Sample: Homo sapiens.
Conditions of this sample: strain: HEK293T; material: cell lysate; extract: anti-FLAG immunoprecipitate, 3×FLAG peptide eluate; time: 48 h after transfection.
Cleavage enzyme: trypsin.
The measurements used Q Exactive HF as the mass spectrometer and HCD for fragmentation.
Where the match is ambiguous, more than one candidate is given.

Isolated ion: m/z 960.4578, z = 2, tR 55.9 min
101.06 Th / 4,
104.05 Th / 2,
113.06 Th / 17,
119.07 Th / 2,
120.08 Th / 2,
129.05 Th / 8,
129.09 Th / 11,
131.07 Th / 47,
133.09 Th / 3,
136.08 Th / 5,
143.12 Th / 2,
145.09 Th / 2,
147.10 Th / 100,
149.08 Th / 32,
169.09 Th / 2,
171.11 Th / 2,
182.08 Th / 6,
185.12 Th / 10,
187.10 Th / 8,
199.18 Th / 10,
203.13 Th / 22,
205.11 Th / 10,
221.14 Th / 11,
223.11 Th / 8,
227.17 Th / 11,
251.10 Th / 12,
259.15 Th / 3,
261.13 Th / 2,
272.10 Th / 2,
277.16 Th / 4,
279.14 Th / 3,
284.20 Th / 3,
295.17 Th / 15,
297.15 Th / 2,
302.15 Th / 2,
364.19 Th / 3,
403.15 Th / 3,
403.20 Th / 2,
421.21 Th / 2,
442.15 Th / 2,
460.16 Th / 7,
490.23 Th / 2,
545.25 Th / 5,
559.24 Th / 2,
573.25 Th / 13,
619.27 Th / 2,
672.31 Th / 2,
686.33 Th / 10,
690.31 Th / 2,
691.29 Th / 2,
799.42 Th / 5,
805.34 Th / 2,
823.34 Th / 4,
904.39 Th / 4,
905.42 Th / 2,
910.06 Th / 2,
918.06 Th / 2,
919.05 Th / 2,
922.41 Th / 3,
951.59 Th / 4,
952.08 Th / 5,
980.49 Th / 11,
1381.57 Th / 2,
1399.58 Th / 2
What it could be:
1. SYLGSEADVWSM(ox)GILLY - 0.65
2. SYLGSEADVW(ox)SMGILLY - 0.35
From protein: Maternal embryonic leucine zipper kinase (MELK, Q14680); Protein positions: 184-200; Taxon: Homo sapiens
Fragment ions under the best match: 182.08: y1+ +Y, 295.17: y2+ +L, 251.10: b2+ +SY, 364.19: b3+ +L, 421.21: b4+ +G, 823.34: b8+, 922.41: b9+ +V, 1399.58: b13+, 980.49: y8-H2O+, 403.20: b4-H2O+, 490.23: b5-H2O+, 619.27: b6-H2O+, 690.31: b7-H2O+, 805.34: b8-H2O+, 904.39: b9-H2O+, 1381.57: b13-H2O+, 223.11: a2+, 104.05: M immonium, 136.08: Y immonium